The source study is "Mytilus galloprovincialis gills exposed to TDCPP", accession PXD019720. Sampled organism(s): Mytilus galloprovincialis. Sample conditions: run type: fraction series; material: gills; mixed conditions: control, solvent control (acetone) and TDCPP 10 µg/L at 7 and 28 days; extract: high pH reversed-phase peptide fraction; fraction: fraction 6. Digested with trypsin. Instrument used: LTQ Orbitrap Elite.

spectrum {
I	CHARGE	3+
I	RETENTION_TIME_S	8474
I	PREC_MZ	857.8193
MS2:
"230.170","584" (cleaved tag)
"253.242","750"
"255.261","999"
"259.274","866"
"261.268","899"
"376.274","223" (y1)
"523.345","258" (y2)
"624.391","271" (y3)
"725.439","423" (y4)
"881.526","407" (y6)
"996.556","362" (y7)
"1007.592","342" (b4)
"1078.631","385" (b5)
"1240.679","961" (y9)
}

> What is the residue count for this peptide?
A total of 17 residues.

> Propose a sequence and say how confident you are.
(+229.16)-EQYK(+229.16)APGVPFDGVTTFK(+229.16)
Assignment confidence: 99%